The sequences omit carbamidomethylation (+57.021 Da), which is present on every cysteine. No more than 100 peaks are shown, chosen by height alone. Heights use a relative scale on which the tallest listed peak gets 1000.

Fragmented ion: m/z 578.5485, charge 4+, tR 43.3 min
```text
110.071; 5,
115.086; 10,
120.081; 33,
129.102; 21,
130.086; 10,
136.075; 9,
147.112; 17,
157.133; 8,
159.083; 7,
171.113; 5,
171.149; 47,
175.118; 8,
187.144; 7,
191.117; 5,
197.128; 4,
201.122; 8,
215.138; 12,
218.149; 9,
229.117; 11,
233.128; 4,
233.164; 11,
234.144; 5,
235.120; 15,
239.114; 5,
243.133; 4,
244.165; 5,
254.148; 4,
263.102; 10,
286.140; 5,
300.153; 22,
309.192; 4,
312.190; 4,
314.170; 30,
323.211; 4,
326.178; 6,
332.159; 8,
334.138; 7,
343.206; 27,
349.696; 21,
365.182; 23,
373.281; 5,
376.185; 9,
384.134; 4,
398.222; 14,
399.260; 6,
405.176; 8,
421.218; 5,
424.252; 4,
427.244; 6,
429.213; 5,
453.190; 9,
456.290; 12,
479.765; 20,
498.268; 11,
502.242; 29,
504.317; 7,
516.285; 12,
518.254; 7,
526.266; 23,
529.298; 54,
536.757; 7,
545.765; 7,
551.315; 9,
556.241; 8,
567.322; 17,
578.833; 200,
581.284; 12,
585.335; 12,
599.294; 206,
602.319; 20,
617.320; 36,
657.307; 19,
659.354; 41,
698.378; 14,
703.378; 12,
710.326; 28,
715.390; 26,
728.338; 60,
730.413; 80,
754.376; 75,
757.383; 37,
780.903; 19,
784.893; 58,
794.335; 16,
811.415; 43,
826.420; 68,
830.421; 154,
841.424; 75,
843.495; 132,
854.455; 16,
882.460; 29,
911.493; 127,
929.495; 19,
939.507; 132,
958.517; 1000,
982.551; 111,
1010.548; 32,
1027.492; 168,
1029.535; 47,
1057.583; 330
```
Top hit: AAFDLKPPPYALDALEPHMSK
Probability correct: 0.90
Molecular formula: C107H163N25O30S; Precursor mass error: -3.0 ppm; Bond coverage: 11 of 20; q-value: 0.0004; Protein: Superoxide dismutase (PPAR00522_LOCUS9957, A0A7S0YJF9); Residues whose order the peaks leave open: A1-D4, K6-P7, P8-L12, D13-A14
Assigned peaks: 110.071 [Imm-H], 115.086 [a2], 120.081 [Imm-F], 129.102 [y1-H2O], 130.086 [y1-NH3], 136.075 [Imm-Y], 147.112 [y1], 234.144 [y2], 300.153 [y5 2+], 314.170 [int ALE], 332.159 [int PYA], 334.138 [int AFD], 365.182 [y3], 376.185 [int FDL], 405.176 [b4], 421.218 [y7 2+], 429.213 [int PPYA], 453.190 [int PHMS], 502.242 [y4], 518.254 [b5], 526.266 [int PPPYA], 581.284 [y5-H2O], 599.294 [y5], 710.326 [y6-H2O], 728.338 [y6], 784.893 [y14 2+], 841.424 [y7], 1027.492 [y9]

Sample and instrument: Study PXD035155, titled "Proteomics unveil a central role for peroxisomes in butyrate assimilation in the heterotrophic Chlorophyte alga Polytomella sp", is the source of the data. Origin (species): Polytomella sp. SAG 198.80. Proteins were subjected to digestion with trypsin. Instrument: Q Exactive HF.